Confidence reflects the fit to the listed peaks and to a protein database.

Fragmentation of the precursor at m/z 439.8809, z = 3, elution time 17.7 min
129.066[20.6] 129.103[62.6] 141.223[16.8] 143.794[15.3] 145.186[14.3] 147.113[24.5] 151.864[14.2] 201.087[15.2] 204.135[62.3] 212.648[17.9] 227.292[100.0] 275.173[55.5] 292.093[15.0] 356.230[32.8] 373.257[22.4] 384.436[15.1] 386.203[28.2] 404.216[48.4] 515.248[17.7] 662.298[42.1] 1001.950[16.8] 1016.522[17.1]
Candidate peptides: {"KVQQGDEEEAGK": "99%"}
Molecular formula: C53H88N16O23
Share of listed intensity explained: 61%
Backbone bonds with an ion: 6 of 11
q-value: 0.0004
From protein: Probable sugar phosphate/phosphate translocator At4g32390 (At4g32390, Q9SUV2)
Taxon: Arabidopsis thaliana
Observed mass: 1316.621 Da
Peaks accounted for: AG internal 129.066; y1-H2O 129.103; y1 147.113; EA internal 201.087; y2 204.135; y3 275.173; b3 356.230; y4-H2O 386.203; y4 404.216; y5-H2O 515.248; y6 662.298

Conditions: The sample originates from Arabidopsis thaliana. Peptides were generated by digestion with trypsin. Measured on Orbitrap Exploris 480 (HCD).